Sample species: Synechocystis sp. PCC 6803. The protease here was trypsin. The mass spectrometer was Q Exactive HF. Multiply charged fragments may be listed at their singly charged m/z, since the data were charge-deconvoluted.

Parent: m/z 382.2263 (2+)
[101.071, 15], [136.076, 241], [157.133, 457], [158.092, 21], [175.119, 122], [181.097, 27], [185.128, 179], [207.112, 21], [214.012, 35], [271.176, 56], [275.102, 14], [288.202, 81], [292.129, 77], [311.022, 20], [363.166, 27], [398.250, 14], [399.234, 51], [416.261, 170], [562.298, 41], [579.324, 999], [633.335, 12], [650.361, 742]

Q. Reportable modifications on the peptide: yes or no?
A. No modification to report.

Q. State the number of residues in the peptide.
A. The peptide is 7 residues long.

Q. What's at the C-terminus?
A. R = arginine.

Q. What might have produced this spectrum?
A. IAYGALR, very high, 99%

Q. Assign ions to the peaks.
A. 136.076 immonium Y, 157.133 a2+, 158.092 y1-NH3+, 175.119 y1+, 185.128 b2+, 271.176 y2-NH3+, 288.202 y2+, 292.129 internal AYG, 363.166 internal AYGA, 398.250 y4-H2O+, 399.234 y4-NH3+, 416.261 y4+, 562.298 y5-NH3+, 579.324 y5+, 633.335 y6-NH3+, 650.361 y6+

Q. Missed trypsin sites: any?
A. It has none.

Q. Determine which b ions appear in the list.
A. b2.